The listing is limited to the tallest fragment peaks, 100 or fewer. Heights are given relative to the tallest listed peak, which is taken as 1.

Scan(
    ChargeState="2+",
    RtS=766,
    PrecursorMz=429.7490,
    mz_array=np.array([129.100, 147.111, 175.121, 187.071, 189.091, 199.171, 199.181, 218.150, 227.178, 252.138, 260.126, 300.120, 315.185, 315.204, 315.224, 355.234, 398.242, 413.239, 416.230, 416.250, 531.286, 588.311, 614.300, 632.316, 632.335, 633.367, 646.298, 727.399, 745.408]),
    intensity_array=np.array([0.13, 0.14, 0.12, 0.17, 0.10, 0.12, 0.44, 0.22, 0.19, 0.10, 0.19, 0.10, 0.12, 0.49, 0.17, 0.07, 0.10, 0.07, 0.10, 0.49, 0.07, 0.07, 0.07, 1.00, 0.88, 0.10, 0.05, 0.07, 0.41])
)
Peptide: IITDTPAK
Estimated confidence: 99%
Runners-up: none in contention
Calculated mass: 857.4858 Da
Precursor error: -2.8 ppm
Intensity explained: 57%
Protein's organism: Mus musculus
Measured neutral mass: 857.483 Da
Marked peaks: y6 (632.316), y3 (315.204), y4 (416.250), a2 (199.181), y7 (745.408), y2 (218.150), b2 (227.178), y1 (147.111), y4-18 (398.242), y5 (531.286), y7-18 (727.399)

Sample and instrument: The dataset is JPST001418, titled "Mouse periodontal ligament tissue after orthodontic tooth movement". In terms of species, the sample is from Mus musculus. Conditions of this sample: strain: C57BL/6J; material: periodontal ligament, distal side (tension); treatment: none (contralateral control molar); time: 14 days. The proteins had been digested by trypsin. The spectra were recorded on TripleTOF 5600.